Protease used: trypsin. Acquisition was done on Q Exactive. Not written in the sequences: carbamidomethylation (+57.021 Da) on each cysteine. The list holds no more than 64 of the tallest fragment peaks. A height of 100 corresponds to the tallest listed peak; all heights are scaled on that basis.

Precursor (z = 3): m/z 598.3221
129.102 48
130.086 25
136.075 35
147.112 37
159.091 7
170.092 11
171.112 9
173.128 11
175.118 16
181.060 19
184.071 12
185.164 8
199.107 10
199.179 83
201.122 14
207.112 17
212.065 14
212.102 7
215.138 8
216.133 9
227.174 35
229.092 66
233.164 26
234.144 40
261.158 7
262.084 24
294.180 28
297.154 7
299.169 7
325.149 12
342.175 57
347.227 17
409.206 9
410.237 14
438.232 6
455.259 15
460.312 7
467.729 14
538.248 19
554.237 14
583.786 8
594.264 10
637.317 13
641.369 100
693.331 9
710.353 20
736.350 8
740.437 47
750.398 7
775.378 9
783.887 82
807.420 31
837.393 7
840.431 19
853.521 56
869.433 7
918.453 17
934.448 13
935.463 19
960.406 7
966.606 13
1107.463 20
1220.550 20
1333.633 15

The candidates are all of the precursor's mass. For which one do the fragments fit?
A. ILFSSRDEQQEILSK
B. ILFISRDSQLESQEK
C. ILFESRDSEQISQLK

A, that is, ILFSSRDEQQEILSK.

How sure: almost certain
Fragment ions: 199.179 (a2) | 783.887 (y13²⁺) | 129.102 (y1-H2O) | 234.144 (y2) | 147.112 (y1) | 227.174 (b2) | 130.086 (y1-NH3) | 710.353 (y12²⁺) | 840.431 (y14²⁺) | 347.227 (y3) | 1333.633 (b11) | 775.378 (y13-NH3²⁺) | 216.133 (y2-H2O) | 460.312 (y4)
Looks chimeric with: NM[+15.9949]QGLVEDFK [z=2] - 262.084 (b2) | 294.180 (y2) | 409.206 (y3) | 538.248 (y4) | 637.317 (y5) | 750.398 (y6) | 807.420 (y7)